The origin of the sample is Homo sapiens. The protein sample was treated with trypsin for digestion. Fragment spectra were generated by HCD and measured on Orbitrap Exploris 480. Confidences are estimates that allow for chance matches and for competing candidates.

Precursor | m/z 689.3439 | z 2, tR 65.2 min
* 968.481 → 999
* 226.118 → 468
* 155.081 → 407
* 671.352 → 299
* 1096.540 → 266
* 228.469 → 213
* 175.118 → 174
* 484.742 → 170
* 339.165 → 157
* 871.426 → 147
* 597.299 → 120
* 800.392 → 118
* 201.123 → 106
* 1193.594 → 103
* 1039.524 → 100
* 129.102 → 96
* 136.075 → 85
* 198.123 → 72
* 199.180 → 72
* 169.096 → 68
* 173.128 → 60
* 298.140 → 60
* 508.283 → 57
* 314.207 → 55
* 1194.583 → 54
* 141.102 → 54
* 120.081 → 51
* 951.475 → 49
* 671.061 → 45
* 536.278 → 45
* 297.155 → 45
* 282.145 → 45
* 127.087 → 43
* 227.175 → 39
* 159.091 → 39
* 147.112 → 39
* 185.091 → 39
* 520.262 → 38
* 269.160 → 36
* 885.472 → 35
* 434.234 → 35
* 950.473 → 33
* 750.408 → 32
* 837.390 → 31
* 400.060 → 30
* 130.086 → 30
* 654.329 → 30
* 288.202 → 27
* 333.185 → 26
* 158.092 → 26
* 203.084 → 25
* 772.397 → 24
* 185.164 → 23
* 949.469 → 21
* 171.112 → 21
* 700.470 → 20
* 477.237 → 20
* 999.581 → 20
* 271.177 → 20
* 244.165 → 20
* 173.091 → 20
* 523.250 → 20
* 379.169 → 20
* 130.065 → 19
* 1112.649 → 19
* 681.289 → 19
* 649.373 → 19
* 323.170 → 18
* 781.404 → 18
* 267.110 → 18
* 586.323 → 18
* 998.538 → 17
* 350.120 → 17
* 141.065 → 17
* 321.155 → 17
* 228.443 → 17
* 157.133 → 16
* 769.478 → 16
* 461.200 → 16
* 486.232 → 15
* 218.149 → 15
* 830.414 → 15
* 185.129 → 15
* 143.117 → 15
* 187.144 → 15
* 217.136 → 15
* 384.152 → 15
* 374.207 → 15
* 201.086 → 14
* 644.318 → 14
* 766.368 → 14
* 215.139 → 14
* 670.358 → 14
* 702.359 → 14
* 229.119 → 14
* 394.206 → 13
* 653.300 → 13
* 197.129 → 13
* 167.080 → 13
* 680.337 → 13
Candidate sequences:
* (ac)-AAPGAPAEYGYIR [0.99]
Mods: acetylation on the N-terminus; Molecular formula: C63H92N16O19; Theoretical neutral mass: 1376.6725 Da; Mass error: +0.6 ppm; Explained intensity: 70%; Organism: Homo sapiens; Neutral mass: 1376.673 Da
Explained peaks: 175.118 = y1, 288.202 = y2, 508.283 = y4, 671.352 = y5, 800.392 = y6, 871.426 = y7, 968.481 = y8, 484.742 = y8 2+, 1039.524 = y9, 520.262 = y9 2+, 1096.540 = y10, 1193.594 = y11, 597.299 = y11 2+, 185.091 = b2, 282.145 = b3, 339.165 = b4, 158.092 = y1-NH3, 271.177 = y2-NH3, 434.234 = y3-NH3, 654.329 = y5-NH3, 950.473 = y8-H2O, 167.080 = b2-H2O, 321.155 = b4-H2O, 680.337 = prec-H2O 2+, 127.087 = internal PG-CO, 141.102 = internal AP-CO, 155.081 = internal PG, 169.096 = internal AP, 173.091 = internal AE-CO, 201.086 = internal AE, 226.118 = internal APG, 297.155 = internal APGA, 298.140 = internal PAE, 323.170 = internal PGAP, 384.152 = internal YGY, 394.206 = internal PGAPA, 461.200 = internal PAEY, 523.250 = internal PGAPAE, 681.289 = internal PAEYGY, 136.075 = imm Y